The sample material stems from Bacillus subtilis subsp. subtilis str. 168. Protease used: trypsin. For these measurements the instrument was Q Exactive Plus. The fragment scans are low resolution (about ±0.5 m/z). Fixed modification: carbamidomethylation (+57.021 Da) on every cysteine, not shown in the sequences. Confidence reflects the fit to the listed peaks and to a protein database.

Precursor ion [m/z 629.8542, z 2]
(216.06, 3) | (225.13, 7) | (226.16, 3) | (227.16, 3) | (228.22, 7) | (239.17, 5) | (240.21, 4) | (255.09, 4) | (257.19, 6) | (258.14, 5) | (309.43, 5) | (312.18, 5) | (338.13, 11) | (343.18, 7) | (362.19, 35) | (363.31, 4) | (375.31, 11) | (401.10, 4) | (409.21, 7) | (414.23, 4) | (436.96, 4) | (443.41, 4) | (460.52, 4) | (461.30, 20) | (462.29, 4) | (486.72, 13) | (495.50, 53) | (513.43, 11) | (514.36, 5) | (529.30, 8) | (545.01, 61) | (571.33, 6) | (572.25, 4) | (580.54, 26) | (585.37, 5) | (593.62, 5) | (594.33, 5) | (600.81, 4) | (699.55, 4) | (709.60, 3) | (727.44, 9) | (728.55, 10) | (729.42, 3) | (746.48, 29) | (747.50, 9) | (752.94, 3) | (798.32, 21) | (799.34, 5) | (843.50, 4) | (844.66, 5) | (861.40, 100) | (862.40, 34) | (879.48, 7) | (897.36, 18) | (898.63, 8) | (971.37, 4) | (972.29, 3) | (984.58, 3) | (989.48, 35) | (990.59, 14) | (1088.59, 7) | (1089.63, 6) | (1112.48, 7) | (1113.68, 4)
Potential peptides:
- VAVKDEGVVSQK	99%
Calculated monoisotopic mass: 1257.6929 Da
Matched intensity: 71%
Backbone bonds with an ion: 9 of 11
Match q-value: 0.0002
Protein match: Penicillin-binding protein 1A/1B (ponA, P39793)
Location: 276-287
Measured neutral mass: 1257.694 Da
Peaks accounted for:
y2-H2O	257.19
y3	362.19
y3 iso1	363.31
y4	461.30
y4 iso1	462.29
y9^2+	495.50
b5	513.43
b5 iso1	514.36
y10^2+	545.01
y11^2+	580.54
y7	746.48
y7 iso1	747.50
b8	798.32
b8 iso1	799.34
y8-H2O	843.50
y8	861.40
y8 iso1	862.40
b9-H2O	879.48
b9	897.36
b10	984.58
y9	989.48
y9 iso1	990.59
y10	1088.59
b11	1112.48
b11 iso1	1113.68